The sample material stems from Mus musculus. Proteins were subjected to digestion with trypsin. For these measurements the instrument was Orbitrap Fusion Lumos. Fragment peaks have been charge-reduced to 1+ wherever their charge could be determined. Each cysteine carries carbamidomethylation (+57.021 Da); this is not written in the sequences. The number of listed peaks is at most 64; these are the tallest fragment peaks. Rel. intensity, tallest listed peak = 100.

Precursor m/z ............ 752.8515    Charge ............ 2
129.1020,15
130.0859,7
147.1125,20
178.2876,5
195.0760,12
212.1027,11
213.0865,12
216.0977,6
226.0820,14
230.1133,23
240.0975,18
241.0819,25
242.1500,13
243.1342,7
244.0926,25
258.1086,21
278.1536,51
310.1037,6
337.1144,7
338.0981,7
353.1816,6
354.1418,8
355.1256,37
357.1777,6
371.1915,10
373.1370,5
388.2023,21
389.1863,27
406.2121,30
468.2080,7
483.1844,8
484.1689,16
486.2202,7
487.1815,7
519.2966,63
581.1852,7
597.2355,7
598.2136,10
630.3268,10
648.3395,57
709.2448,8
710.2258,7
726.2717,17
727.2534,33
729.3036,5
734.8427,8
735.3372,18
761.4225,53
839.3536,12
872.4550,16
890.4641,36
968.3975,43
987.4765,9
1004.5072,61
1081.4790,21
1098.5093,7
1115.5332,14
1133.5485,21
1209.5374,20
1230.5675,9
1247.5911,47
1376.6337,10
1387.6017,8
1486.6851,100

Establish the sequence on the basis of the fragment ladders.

The precursor at m/z 752.8515, charge 2+, has a neutral mass of 1503.688 Da.

From the C-terminus, the y series, with water plus one proton (19.018) as its origin:
y1 147.1125: +128.0947 = K
y2 278.1536: +131.0411 = M
y3 406.2121: +128.0585 = Q
y4 519.2966: +113.0845 = L/I
y5 648.3395: +129.0429 = E
y6 761.4225: +113.0830 = L/I
y7 890.4641: +129.0416 = E
y8 1004.5072: +114.0431 = N
y9 1133.5485: +129.0413 = E
y10 1247.5911: +114.0426 = N
y11 1376.6337: +129.0426 = E
The gap from the last y ion to the whole peptide (MH+) is 128.06, which corresponds to Q

The peptide in the match is QENENELELQMK, at 1503.688 Da by calculation. Note that the steps do not separate L from I.

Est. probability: 0.99
Peak annotations:
y1-H2O 129.1020
y1-NH3 130.0859
y1 147.1125
internal EN-CO 216.0977
internal EN-H2O 226.0820
a2 230.1133
b2-H2O 240.0975
b2-NH3 241.0819
internal LQ 242.1500
internal EL 243.1342
internal EN 244.0926
b2 258.1086
y2 278.1536
internal ELQ-H2O 353.1816
b3-H2O 354.1418
b3-NH3 355.1256
internal NEL 357.1777
internal ELQ 371.1915
internal ENE 373.1370
y3-H2O 388.2023
y3-NH3 389.1863
y3 406.2121
b4-H2O 483.1844
b4-NH3 484.1689
internal ENEL 486.2202
internal ENEN 487.1815
y4 519.2966
b5-NH3 598.2136
y5-H2O 630.3268
y5 648.3395
b6-H2O 726.2717
b6-NH3 727.2534
y6 761.4225
b7-H2O 839.3536
y7-H2O 872.4550
y7 890.4641
b8-H2O 968.3975
y8-NH3 987.4765
y8 1004.5072
b9-H2O 1081.4790
y9-H2O 1115.5332
y9 1133.5485
b10-H2O 1209.5374
y10-NH3 1230.5675
y10 1247.5911
y11 1376.6337